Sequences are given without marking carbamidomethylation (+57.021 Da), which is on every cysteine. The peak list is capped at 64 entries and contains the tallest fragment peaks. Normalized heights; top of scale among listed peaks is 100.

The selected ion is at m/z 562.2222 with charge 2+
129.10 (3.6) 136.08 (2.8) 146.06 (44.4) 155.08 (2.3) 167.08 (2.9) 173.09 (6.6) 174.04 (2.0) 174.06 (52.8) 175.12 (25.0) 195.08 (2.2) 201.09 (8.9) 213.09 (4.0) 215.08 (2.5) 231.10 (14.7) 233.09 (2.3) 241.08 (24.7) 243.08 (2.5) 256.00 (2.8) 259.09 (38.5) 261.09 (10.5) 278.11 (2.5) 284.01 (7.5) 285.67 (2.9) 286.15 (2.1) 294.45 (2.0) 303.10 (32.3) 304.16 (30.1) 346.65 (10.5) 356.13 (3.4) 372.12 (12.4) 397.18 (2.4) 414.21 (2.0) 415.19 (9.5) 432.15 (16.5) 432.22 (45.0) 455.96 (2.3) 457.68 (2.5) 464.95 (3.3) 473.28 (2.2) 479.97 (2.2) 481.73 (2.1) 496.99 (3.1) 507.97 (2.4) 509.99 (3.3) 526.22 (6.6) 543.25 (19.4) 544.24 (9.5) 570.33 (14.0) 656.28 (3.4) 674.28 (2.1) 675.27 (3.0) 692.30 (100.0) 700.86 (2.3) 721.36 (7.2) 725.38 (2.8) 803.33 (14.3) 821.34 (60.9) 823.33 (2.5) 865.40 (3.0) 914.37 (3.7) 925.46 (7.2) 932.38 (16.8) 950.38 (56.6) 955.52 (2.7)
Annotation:
m/z 175.12: y1
m/z 304.16: y2
m/z 432.22: y3
m/z 692.30: y5
m/z 346.65: y5²⁺
m/z 821.34: y6
m/z 950.38: y7
m/z 174.06: b1
m/z 303.10: b2
m/z 286.15: y2-H2O
m/z 414.21: y3-H2O
m/z 415.19: y3-NH3
m/z 543.25: y4-H2O
m/z 675.27: y5-NH3
m/z 803.33: y6-H2O
m/z 932.38: y7-H2O
m/z 146.06: a1
m/z 231.10: internal EE-CO
m/z 233.09: internal EM-CO
m/z 241.08: internal EE-H2O
m/z 243.08: internal EM-H2O
m/z 259.09: internal EE
m/z 261.09: internal EM
Best hit: [+42.0106]-MEEMEQER (prob. 99%)
Theoretical neutral mass: 1122.4322 Da
Precursor mass error: -2.1 ppm
Explained intensity: 77%
From protein: Rabphilin-3A (RPH3A, Q9Y2J0)
Position in protein: 68-75
Species: Homo sapiens
Observed mass: 1122.430 Da
Order not fixed by the main ion series: M4-E5

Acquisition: The specimen is from Homo sapiens. The proteins were cleaved with trypsin. Precursors were fragmented using HCD.